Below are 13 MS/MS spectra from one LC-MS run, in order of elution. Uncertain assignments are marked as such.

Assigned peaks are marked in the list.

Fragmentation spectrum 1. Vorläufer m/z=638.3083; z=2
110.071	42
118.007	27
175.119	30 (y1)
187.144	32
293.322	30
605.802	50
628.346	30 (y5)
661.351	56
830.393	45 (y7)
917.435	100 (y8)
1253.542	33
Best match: M[+15.9949]PISSDLENPR picked at isotope +1
Estimated confidence: probable, 90%
Lower-ranked matches: -
Molecular formula: C52H87N15O20S
Monoisotopic mass: 1273.5973 Da
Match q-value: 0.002
Precursor neutral mass: 1274.602 Da (M+1 peak)

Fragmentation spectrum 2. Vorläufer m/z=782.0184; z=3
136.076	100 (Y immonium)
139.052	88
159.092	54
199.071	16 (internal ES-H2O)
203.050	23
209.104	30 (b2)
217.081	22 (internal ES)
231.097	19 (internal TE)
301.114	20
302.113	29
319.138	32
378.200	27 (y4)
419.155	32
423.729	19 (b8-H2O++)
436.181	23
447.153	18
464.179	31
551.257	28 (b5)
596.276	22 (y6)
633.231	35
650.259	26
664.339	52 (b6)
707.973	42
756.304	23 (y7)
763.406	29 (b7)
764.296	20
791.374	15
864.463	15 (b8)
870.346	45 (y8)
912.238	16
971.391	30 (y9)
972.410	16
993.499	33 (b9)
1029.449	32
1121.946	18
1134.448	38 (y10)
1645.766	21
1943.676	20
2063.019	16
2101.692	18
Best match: AHDVQIVTESEYTNC[+57.0215]AM[+15.9949]SSGK picked at isotope +1
Estimated confidence: confident, 99%
Lower-ranked matches: -
Molecular formula: C95H151N27O38S2
Monoisotopic mass: 2342.0155 Da
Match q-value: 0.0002
Precursor neutral mass: 2343.033 Da (M+1 peak)

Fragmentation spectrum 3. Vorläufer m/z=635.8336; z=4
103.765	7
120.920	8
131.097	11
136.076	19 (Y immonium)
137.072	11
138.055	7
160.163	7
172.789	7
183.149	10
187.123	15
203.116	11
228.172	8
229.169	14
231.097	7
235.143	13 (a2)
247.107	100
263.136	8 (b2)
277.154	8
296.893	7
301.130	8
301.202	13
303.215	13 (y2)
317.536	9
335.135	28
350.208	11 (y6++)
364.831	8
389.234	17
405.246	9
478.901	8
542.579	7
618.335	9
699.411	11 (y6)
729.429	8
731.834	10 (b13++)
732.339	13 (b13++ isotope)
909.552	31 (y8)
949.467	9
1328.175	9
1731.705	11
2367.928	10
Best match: VYEGSDHPHIAQQPAPLPIADKR picked at isotope +1
Estimated confidence: possible, 60%
Lower-ranked matches: none of these [possible, 40%]
Precursor neutral mass: 2539.305 Da (M+1 peak)

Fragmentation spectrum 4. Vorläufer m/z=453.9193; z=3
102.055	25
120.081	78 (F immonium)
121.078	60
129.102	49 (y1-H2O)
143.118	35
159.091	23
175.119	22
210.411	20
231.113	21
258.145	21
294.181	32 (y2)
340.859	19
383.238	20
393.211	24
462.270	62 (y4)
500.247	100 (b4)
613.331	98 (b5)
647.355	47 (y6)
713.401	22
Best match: LRDDLVANPAFK picked at isotope +1
Estimated confidence: probable, 90%
Lower-ranked matches: -
Molecular formula: C61H99N17O18
Monoisotopic mass: 1357.7354 Da
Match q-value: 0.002
Precursor neutral mass: 1358.736 Da (M+1 peak)

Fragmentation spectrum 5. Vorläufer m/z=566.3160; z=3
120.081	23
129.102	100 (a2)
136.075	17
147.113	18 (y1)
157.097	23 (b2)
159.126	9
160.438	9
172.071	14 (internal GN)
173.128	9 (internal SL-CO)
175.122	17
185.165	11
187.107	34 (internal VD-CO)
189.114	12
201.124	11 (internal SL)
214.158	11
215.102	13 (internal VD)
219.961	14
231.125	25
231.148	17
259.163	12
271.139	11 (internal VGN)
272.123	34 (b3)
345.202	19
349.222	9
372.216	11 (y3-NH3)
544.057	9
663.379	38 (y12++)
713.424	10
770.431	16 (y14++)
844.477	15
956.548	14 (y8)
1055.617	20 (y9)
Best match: GVDVGNVVQVRPSLEK picked at isotope +1
Estimated confidence: probable, 90%
Lower-ranked matches: -
Molecular formula: C73H126N22O24
Monoisotopic mass: 1694.9315 Da
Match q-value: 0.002
Precursor neutral mass: 1695.926 Da (M+1 peak)

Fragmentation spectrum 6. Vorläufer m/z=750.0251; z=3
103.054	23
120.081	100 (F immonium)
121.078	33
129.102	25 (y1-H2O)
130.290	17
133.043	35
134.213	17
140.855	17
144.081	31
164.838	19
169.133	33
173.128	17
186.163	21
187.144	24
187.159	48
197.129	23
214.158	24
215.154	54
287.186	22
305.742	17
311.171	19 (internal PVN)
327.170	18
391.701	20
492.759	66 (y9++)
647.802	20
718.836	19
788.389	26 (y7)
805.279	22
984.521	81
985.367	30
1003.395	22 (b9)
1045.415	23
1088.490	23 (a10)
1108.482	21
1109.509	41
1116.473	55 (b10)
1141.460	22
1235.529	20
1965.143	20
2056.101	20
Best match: GRDVEDEDSLFPVNEGVNQK picked at isotope +1
Estimated confidence: possible, 60%
Lower-ranked matches: none of these [possible, 40%]
Precursor neutral mass: 2247.053 Da (M+1 peak)

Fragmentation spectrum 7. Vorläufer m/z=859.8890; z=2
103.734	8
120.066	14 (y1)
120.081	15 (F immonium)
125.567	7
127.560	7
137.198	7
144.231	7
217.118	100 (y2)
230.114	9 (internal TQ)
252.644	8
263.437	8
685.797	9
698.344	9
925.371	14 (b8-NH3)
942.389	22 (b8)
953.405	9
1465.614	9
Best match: FGHNEIDEPSFTQPT
Estimated confidence: possible, 60%
Lower-ranked matches: none of these [possible, 40%]
Precursor neutral mass: 1717.763 Da

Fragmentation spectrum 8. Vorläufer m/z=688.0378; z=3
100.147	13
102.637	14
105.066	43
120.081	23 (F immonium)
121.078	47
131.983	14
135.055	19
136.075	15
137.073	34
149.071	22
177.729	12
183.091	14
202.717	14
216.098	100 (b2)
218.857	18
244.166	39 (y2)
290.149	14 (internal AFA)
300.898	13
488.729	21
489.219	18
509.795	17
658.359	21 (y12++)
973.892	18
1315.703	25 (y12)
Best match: SQIGAFAAPDVVHWAPGLPK picked at isotope +1
Estimated confidence: possible, 60%
Lower-ranked matches: none of these [possible, 40%]
Precursor neutral mass: 2061.092 Da (M+1 peak)

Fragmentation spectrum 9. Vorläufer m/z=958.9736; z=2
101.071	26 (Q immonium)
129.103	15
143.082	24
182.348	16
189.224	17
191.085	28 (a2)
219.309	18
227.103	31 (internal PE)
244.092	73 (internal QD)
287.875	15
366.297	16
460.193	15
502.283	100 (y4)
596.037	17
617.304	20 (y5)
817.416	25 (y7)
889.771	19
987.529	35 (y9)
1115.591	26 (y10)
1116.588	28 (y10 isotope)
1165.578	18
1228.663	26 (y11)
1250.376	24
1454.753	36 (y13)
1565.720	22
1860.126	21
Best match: SMQDPEIQGILSDPVMR picked at isotope +1
Estimated confidence: probable, 90%
Lower-ranked matches: -
Molecular formula: C80H134N22O28S2
Monoisotopic mass: 1914.9179 Da
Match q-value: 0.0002
Precursor neutral mass: 1915.933 Da (M+1 peak)

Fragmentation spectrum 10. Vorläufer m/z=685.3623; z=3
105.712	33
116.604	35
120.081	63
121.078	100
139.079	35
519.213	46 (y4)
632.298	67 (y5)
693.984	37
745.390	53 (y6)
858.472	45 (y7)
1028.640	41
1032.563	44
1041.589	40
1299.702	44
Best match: APDLGPGGSTAVTAILIDNDR picked at isotope +1
Estimated confidence: possible, 60%
Lower-ranked matches: none of these [possible, 40%]
Precursor neutral mass: 2053.065 Da (M+1 peak)

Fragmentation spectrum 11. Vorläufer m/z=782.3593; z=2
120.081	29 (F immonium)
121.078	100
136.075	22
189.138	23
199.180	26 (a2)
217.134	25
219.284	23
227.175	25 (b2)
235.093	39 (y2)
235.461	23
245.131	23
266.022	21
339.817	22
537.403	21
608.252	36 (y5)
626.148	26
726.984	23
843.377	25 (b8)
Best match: IIEGDAEDLPFETD
Estimated confidence: probable, 90%
Lower-ranked matches: -
Molecular formula: C68H102N14O28
Monoisotopic mass: 1562.6988 Da
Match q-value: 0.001
Precursor neutral mass: 1562.704 Da

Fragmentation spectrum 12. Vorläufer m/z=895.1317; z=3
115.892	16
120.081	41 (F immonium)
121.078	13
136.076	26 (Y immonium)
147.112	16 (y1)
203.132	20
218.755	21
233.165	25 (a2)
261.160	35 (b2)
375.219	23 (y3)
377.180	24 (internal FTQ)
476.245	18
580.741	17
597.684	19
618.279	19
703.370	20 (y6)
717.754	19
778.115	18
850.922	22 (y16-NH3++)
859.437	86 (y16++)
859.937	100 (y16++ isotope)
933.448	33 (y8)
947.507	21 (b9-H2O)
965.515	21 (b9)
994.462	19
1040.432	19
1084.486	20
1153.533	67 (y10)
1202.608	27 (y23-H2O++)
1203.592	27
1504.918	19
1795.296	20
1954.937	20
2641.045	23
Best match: FIASAVFTQPPIGTVGYTEEQAVEK picked at isotope +1
Estimated confidence: probable, 90%
Lower-ranked matches: -
Molecular formula: C123H188N28O39
Monoisotopic mass: 2681.3588 Da
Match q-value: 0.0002
Precursor neutral mass: 2682.373 Da (M+1 peak)

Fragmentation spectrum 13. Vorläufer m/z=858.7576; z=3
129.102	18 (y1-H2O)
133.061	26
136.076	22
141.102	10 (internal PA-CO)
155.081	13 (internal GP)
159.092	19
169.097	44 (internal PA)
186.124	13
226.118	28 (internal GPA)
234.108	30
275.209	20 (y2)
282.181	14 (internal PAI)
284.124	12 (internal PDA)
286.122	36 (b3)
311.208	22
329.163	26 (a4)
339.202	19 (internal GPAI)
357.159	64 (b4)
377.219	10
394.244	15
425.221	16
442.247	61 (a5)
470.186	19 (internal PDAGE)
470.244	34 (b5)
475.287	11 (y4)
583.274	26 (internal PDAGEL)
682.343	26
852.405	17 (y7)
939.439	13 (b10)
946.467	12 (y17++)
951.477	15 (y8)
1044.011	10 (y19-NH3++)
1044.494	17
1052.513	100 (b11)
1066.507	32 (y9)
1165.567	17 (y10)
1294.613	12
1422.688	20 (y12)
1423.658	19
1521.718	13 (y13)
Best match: MGPAIPDAGELVEQVDVFDDAEKK picked at isotope +1
Estimated confidence: confident, 98%
Lower-ranked matches: -
Molecular formula: C112H177N27O40S
Monoisotopic mass: 2572.2367 Da
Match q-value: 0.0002
Precursor neutral mass: 2573.251 Da (M+1 peak)

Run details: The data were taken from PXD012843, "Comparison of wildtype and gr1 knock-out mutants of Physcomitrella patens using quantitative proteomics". Taxon: Physcomitrium patens. Sample details: material: protonema; treatment: high light; time: 1 h; mixed genotypes: wild type background (plastid roGFP2 sensor line) and gr1 knockout. Proteins were cut into peptides with trypsin. Spectra from Q Exactive, fragmentation method HCD.